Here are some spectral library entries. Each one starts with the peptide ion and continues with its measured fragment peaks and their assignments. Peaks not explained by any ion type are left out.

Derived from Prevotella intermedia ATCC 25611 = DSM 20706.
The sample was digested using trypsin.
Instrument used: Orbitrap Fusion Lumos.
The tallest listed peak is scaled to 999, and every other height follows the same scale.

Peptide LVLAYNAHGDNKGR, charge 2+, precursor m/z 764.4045
> m/z:136.075 | i:278 | label:Imm-Y
> m/z:175.119 | i:76 | label:y1
> m/z:185.128 | i:95 | label:internal LA
> m/z:185.165 | i:448 | label:a2
> m/z:186.087 | i:229 | label:internal NA
> m/z:213.160 | i:781 | label:b2
> m/z:232.140 | i:126 | label:y2
> m/z:278.113 | i:97 | label:internal YN
> m/z:284.197 | i:182 | label:internal VLA
> m/z:326.244 | i:448 | label:b3
> m/z:348.193 | i:103 | label:internal LAY
> m/z:349.150 | i:190 | label:internal AYN
> m/z:392.196 | i:106 | label:y7^2
> m/z:397.280 | i:219 | label:b4
> m/z:457.250 | i:105 | label:y4-NH3
> m/z:474.278 | i:999 | label:y4
> m/z:484.736 | i:196 | label:y9^2
> m/z:566.268 | i:325 | label:y10^2
> m/z:571.296 | i:128 | label:y5-H2O
> m/z:589.310 | i:553 | label:y5
> m/z:601.786 | i:597 | label:y11^2
> m/z:646.327 | i:758 | label:y6
> m/z:649.319 | i:76 | label:y12-H2O^2
> m/z:649.817 | i:299 | label:y12-NH3^2
> m/z:658.328 | i:882 | label:y12^2
> m/z:707.862 | i:162 | label:y13^2
> m/z:755.402 | i:217 | label:precursor-H2O^2
> m/z:755.894 | i:292 | label:precursor-NH3^2
> m/z:783.385 | i:668 | label:y7
> m/z:854.421 | i:448 | label:y8
> m/z:854.493 | i:106 | label:a8
> m/z:882.480 | i:130 | label:b8
> m/z:951.438 | i:116 | label:y9-NH3
> m/z:968.465 | i:744 | label:y9
> m/z:1054.532 | i:211 | label:b10
> m/z:1114.499 | i:77 | label:y10-NH3
> m/z:1131.528 | i:772 | label:y10
> m/z:1185.538 | i:95 | label:y11-NH3
> m/z:1202.563 | i:495 | label:y11
> m/z:1315.647 | i:391 | label:y12
How sure: confident, 99%

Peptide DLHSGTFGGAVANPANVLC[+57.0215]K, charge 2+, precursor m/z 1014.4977
> m/z:110.071 | i:475 | label:Imm-H
> m/z:147.113 | i:104 | label:y1
> m/z:201.123 | i:93 | label:a2
> m/z:225.098 | i:137 | label:internal HS
> m/z:274.122 | i:114 | label:internal LC[+57.0215]
> m/z:283.140 | i:371 | label:internal ANP
> m/z:285.156 | i:60 | label:internal VAN
> m/z:289.133 | i:101 | label:y2-H2O
> m/z:290.117 | i:61 | label:y2-NH3
> m/z:307.143 | i:775 | label:y2
> m/z:348.167 | i:239 | label:b3-H2O
> m/z:366.177 | i:999 | label:b3
> m/z:382.209 | i:218 | label:internal VANP
> m/z:397.182 | i:85 | label:internal NPAN
> m/z:420.227 | i:486 | label:y3
> m/z:425.215 | i:64 | label:a4
> m/z:453.209 | i:269 | label:b4
> m/z:492.220 | i:108 | label:b5-H2O
> m/z:495.293 | i:92 | label:internal PANVL
> m/z:510.230 | i:132 | label:b5
> m/z:519.296 | i:205 | label:y4
> m/z:557.270 | i:55 | label:b12^2
> m/z:583.283 | i:56 | label:a6
> m/z:593.268 | i:226 | label:b6-H2O
> m/z:611.278 | i:286 | label:b6
> m/z:614.291 | i:88 | label:b13^2
> m/z:633.338 | i:275 | label:y5
> m/z:655.324 | i:65 | label:internal PANVLC[+57.0215]
> m/z:704.375 | i:62 | label:y6
> m/z:730.352 | i:97 | label:a7
> m/z:740.336 | i:221 | label:b7-H2O
> m/z:755.359 | i:53 | label:b16^2
> m/z:758.347 | i:208 | label:b7
> m/z:784.406 | i:104 | label:y7-NH3
> m/z:796.381 | i:66 | label:b17-NH3^2
> m/z:801.428 | i:965 | label:y7
> m/z:804.893 | i:95 | label:b17^2
> m/z:805.392 | i:134 | label:b17^2 iso1
> m/z:815.371 | i:154 | label:b8
> m/z:872.389 | i:205 | label:b9
> m/z:891.439 | i:95 | label:y18-H2O^2
> m/z:900.446 | i:268 | label:y18^2
> m/z:915.465 | i:231 | label:y8
> m/z:925.417 | i:64 | label:b10-H2O
> m/z:943.425 | i:501 | label:b10
> m/z:986.508 | i:339 | label:y9
> m/z:1005.496 | i:88 | label:precursor-H2O^2
> m/z:1005.995 | i:193 | label:precursor-NH3^2
> m/z:1042.495 | i:472 | label:b11
> m/z:1085.573 | i:186 | label:y10
> m/z:1113.531 | i:379 | label:b12
> m/z:1156.608 | i:78 | label:y11
> m/z:1199.578 | i:75 | label:a13
> m/z:1209.564 | i:126 | label:b13-H2O
> m/z:1210.554 | i:155 | label:b13-NH3
> m/z:1213.636 | i:128 | label:y12
> m/z:1227.574 | i:814 | label:b13
> m/z:1270.655 | i:370 | label:y13
> m/z:1395.664 | i:79 | label:b15
> m/z:1417.722 | i:203 | label:y14
> m/z:1509.703 | i:145 | label:b16
> m/z:1518.766 | i:88 | label:y15
> m/z:1575.790 | i:201 | label:y16
> m/z:1608.772 | i:122 | label:b17
> m/z:1662.824 | i:265 | label:y17
> m/z:1721.849 | i:63 | label:b18
How sure: confident, 99%

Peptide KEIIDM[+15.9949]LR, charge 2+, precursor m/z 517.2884
> m/z:84.080 | i:999 | label:Imm-K-NH3
> m/z:86.096 | i:104 | label:Imm-L/I
> m/z:101.107 | i:141 | label:a1
> m/z:158.092 | i:26 | label:y1-NH3
> m/z:175.119 | i:136 | label:y1
> m/z:230.150 | i:16 | label:a2
> m/z:240.134 | i:416 | label:b2-H2O
> m/z:241.118 | i:176 | label:b2-NH3
> m/z:258.145 | i:142 | label:b2
> m/z:271.176 | i:24 | label:y2-NH3
> m/z:288.203 | i:35 | label:y2
> m/z:343.234 | i:43 | label:a3
> m/z:353.218 | i:89 | label:b3-H2O
> m/z:354.203 | i:60 | label:b3-NH3
> m/z:376.154 | i:15 | label:internal IDM[+15.9949]
> m/z:435.238 | i:152 | label:y3
> m/z:456.318 | i:36 | label:a4
> m/z:467.282 | i:17 | label:b4-NH3
> m/z:484.314 | i:37 | label:b4
> m/z:485.290 | i:241 | label:precursor-CH4SO^2
> m/z:486.266 | i:113 | label:y4-CH4SO
> m/z:508.777 | i:133 | label:precursor-NH3^2
> m/z:533.239 | i:19 | label:y4-NH3
> m/z:550.265 | i:226 | label:y4
> m/z:599.350 | i:306 | label:y5-CH4SO
> m/z:663.349 | i:380 | label:y5
> m/z:712.435 | i:556 | label:y6-CH4SO
> m/z:776.433 | i:544 | label:y6
> m/z:841.477 | i:531 | label:y7-CH4SO
> m/z:887.464 | i:45 | label:y7-H2O
> m/z:905.475 | i:372 | label:y7
> m/z:906.478 | i:383 | label:y7 iso1
How sure: confident, 99%

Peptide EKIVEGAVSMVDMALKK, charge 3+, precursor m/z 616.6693
> m/z:104.053 | i:176 | label:Imm-M
> m/z:129.102 | i:629 | label:y1-H2O
> m/z:130.086 | i:54 | label:y1-NH3
> m/z:147.113 | i:139 | label:y1
> m/z:185.165 | i:132 | label:internal IV-CO
> m/z:187.108 | i:47 | label:internal VS
> m/z:191.085 | i:89 | label:internal SM-CO
> m/z:201.124 | i:60 | label:internal VE-CO
> m/z:213.160 | i:86 | label:internal IV
> m/z:215.102 | i:37 | label:internal VD
> m/z:219.080 | i:108 | label:internal SM
> m/z:229.118 | i:114 | label:internal VE
> m/z:240.134 | i:561 | label:b2-H2O
> m/z:242.186 | i:76 | label:internal KI
> m/z:257.197 | i:31 | label:y2-H2O
> m/z:258.109 | i:94 | label:internal EGA
> m/z:258.145 | i:130 | label:b2
> m/z:275.208 | i:191 | label:y2
> m/z:286.140 | i:54 | label:internal VEG
> m/z:295.689 | i:32 | label:y5^2
> m/z:318.112 | i:120 | label:internal DMA
> m/z:342.202 | i:48 | label:internal IVE
> m/z:346.143 | i:53 | label:internal MVD
> m/z:353.219 | i:138 | label:b3-H2O
> m/z:357.177 | i:150 | label:internal VEGA
> m/z:371.229 | i:234 | label:b3
> m/z:388.292 | i:122 | label:y3
> m/z:399.223 | i:32 | label:internal IVEG
> m/z:402.736 | i:124 | label:y7^2
> m/z:417.180 | i:56 | label:internal VDMA
> m/z:431.196 | i:58 | label:internal DMAL
> m/z:448.248 | i:64 | label:b9-H2O^2
> m/z:452.288 | i:82 | label:b4-H2O
> m/z:459.329 | i:155 | label:y4
> m/z:468.257 | i:88 | label:y8^2
> m/z:470.297 | i:61 | label:b4
> m/z:511.772 | i:187 | label:y9^2
> m/z:561.307 | i:64 | label:y10^2
> m/z:581.330 | i:45 | label:b5-H2O
> m/z:590.370 | i:317 | label:y5
> m/z:599.341 | i:47 | label:b5
> m/z:610.668 | i:117 | label:precursor-H2O^3
> m/z:625.336 | i:136 | label:y12^2
> m/z:638.351 | i:76 | label:b6-H2O
> m/z:656.362 | i:61 | label:b6
> m/z:680.853 | i:85 | label:y13-H2O^2
> m/z:689.857 | i:157 | label:y13^2
> m/z:705.397 | i:817 | label:y6
> m/z:709.388 | i:291 | label:b7-H2O
> m/z:727.399 | i:364 | label:b7
> m/z:739.392 | i:167 | label:y14^2
> m/z:795.932 | i:93 | label:y15^2
> m/z:796.430 | i:148 | label:y15^2 iso1
> m/z:804.465 | i:704 | label:y7
> m/z:808.455 | i:94 | label:b8-H2O
> m/z:826.467 | i:122 | label:b8
> m/z:895.487 | i:213 | label:b9-H2O
> m/z:913.497 | i:157 | label:b9
> m/z:935.505 | i:405 | label:y8
> m/z:1004.522 | i:51 | label:y9-H2O
> m/z:1022.537 | i:999 | label:y9
> m/z:1026.529 | i:59 | label:b10-H2O
> m/z:1044.539 | i:98 | label:b10
> m/z:1121.605 | i:204 | label:y10
> m/z:1192.646 | i:35 | label:y11
> m/z:1249.665 | i:140 | label:y12
> m/z:1258.633 | i:48 | label:b12
> m/z:1378.702 | i:103 | label:y13
How sure: confident, 99%

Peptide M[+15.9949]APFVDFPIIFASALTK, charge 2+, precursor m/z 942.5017
> m/z:120.081 | i:65 | label:Imm-F
> m/z:191.085 | i:384 | label:a2
> m/z:219.080 | i:226 | label:b2
> m/z:248.161 | i:132 | label:y2
> m/z:344.197 | i:168 | label:internal PFV
> m/z:362.171 | i:115 | label:internal FVD
> m/z:459.224 | i:566 | label:internal PFVD
> m/z:590.351 | i:128 | label:y6
> m/z:606.292 | i:202 | label:internal PFVDF
> m/z:737.419 | i:155 | label:y7
> m/z:850.501 | i:141 | label:y8
> m/z:963.583 | i:100 | label:y9
> m/z:1060.640 | i:999 | label:y10
> m/z:1207.708 | i:335 | label:y11
> m/z:1322.735 | i:443 | label:y12
> m/z:1421.799 | i:277 | label:y13
> m/z:1665.929 | i:234 | label:y15
How sure: confident, 99%